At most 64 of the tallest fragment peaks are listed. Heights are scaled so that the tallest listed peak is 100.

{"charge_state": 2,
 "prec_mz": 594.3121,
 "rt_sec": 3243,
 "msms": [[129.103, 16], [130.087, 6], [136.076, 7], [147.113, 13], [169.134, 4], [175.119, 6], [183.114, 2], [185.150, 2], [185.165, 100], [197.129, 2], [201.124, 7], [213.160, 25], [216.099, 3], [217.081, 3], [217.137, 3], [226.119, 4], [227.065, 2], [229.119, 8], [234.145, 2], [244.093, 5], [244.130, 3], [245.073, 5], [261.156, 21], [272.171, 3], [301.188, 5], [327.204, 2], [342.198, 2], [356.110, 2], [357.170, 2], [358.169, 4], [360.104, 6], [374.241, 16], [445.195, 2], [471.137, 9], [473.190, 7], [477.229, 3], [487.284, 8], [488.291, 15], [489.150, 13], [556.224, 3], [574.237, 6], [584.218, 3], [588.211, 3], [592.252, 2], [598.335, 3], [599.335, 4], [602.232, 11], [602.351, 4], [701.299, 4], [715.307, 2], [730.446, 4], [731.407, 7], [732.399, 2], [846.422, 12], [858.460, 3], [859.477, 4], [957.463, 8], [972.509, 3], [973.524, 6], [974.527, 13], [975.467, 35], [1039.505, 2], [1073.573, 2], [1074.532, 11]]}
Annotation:
| m/z | ion |
|---|---|
| 147.113 | y(1) +K |
| 261.156 | y(2) +N |
| 374.241 | y(3) +I |
| 602.351 | y(5) +DI |
| 846.422 | y(7) +DE |
| 975.467 | y(8) +E |
| 1074.532 | y(9) +V |
| 213.160 | b(2) +IV |
| 701.299 | b(6) |
| 129.103 | y(1)-H2O |
| 130.087 | y(1)-NH3 |
| 244.130 | y(2)-NH3 |
| 957.463 | y(8)-H2O |
| 185.165 | a(2) |
| 201.124 | internal VE-CO |
| 229.119 | internal VE |
| 360.104 | internal DED |
| 473.190 | internal VEDE |
| 489.150 | internal EDED |
Assignment: IVEDEDIINK
Assignment confidence: 99%
Close rivals: none in contention
Calculated monoisotopic mass: 1186.6081 Da
Precursor error: +1.3 ppm
Matched intensity: 62%
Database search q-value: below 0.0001
From protein: Cytosol aminopeptidase domain-containing protein (101742623, A0A8R1WH99)
Location: 216-225

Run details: The sample under study is from Bombyx mori. Sample conditions: material: whole animal; time: pupa, day 3 post-pupation; stage: pupa. Proteolysis was carried out with trypsin. Acquisition details: instrument Orbitrap Exploris 480, fragmentation HCD.